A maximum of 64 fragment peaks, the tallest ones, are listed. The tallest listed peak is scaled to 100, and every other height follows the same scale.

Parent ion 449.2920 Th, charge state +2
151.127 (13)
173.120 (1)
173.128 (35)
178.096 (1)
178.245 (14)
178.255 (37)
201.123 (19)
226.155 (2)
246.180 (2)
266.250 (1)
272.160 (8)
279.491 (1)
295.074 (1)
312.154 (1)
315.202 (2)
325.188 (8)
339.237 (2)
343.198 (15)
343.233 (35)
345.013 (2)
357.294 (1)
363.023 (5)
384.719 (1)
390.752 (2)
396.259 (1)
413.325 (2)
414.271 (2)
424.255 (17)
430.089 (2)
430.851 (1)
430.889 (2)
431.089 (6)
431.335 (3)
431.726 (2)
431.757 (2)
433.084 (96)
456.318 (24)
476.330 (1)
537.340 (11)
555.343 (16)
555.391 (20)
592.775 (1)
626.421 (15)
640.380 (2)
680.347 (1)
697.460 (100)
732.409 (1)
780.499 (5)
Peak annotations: y2+ +KV at 246.180, y3+ +P at 343.233, y4+ +L at 456.318, y5+ +V at 555.391, y6+ +A at 626.421, y7+ +A at 697.460, b2+ +SI at 201.123, b3+ +A at 272.160, b4+ +A at 343.198, b8+ at 780.499, b8++ at 390.752, b4-H2O+ at 325.188, b5-H2O+ at 424.255, b6-H2O+ at 537.340, a2+ at 173.128, a4+ at 315.202, int. PK at 226.155, int. LPK at 339.237
Candidate sequences:
#1 SIAAVLPKV (near certain)
Theoretical neutral mass: 896.5695 Da
Intensity explained: 59%
Bonds covered: 7 of 8
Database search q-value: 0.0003
Residues whose order the peaks leave open: S1-I2

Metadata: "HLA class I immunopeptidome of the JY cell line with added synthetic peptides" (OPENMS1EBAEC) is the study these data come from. Source organism: Homo sapiens. The sample: strain: JY cell line. Digestion: none; peptides measured without protease treatment. Which fragmentation method? CID.